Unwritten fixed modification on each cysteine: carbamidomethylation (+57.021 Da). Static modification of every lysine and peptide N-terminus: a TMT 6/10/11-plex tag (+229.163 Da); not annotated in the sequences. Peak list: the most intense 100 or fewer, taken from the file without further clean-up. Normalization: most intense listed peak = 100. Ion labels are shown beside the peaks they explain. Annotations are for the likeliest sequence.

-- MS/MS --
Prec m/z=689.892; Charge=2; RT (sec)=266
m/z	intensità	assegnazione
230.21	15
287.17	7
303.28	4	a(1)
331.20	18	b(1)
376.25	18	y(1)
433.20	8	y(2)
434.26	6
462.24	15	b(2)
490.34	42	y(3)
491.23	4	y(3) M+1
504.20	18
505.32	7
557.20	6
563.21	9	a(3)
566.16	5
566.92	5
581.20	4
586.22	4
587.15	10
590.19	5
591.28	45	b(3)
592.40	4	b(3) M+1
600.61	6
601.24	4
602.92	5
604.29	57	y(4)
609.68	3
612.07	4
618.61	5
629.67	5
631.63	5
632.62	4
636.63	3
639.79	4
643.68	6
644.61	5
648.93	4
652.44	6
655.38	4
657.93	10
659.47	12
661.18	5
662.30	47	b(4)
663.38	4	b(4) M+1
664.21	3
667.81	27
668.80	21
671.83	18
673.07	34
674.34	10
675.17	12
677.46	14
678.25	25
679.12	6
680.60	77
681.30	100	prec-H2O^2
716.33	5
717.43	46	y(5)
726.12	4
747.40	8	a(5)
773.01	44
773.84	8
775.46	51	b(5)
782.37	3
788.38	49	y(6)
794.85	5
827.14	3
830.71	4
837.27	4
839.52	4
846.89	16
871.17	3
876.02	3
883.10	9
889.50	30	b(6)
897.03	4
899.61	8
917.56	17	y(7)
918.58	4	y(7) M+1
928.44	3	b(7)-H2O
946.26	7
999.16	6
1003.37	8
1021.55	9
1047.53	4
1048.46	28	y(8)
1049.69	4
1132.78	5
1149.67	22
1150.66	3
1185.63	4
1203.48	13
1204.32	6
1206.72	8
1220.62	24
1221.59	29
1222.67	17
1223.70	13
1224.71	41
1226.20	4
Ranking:
  TMEALNGGK | 99%
Modified residues: only the fixed ones | Elemental formula: C53[13C]8H105N13[15N]2O18S | Share of listed intensity explained: 44% | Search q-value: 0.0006 | Source protein: Aldehyde dehydrogenase 1A1 (Aldh1a1, P24549) | Residues: 105-113 | Order not fixed by the main ion series: none

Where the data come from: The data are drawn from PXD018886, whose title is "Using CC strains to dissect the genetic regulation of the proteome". Taxon: Mus musculus. Liver proteomes from male and female mice of 58 Collaborative Cross inbred strains were profiled to study genetic and sex regulation of protein abundance and map protein QTLs. Samples were multiplexed in twelve TMT11plex sets with a pooled reference channel, each fractionated before LC-MS/MS. Recorded for this sample: material: liver; strain: Collaborative Cross inbred strains (mixed); mixed: 10 Collaborative Cross mice of both sexes plus pooled reference channel. Proteins were proteolysed with trypsin. Setup: Orbitrap Fusion Lumos, CID. MS2 resolution: low (0.5 m/z tolerance).